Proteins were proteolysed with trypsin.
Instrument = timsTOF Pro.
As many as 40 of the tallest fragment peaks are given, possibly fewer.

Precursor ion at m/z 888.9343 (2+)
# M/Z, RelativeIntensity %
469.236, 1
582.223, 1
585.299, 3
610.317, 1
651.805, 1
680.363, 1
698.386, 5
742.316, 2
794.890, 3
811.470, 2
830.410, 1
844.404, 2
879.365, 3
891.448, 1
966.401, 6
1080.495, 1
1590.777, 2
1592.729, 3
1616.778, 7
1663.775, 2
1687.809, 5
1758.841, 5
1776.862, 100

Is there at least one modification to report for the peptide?
No reportable modification.

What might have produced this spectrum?
LASGQQLISHGSGGDAHAA 0.99

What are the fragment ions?
742.316 [y9], 879.365 [y10], 966.401 [y11], 1592.729 [y17], 1663.775 [y18], 585.299 [b6], 698.386 [b7], 811.470 [b8], 1616.778 [b17], 1687.809 [b18], 844.404 [b18^2+], 651.805 [y14-H2O^2+], 680.363 [b7-H2O], 610.317 [b13-NH3^2+], 1776.862 [prec]

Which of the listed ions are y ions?
y9, y10, y11, y17 and y18.

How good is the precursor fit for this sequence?
The calculated m/z comes out at 888.9348, for an error of -0.6 ppm.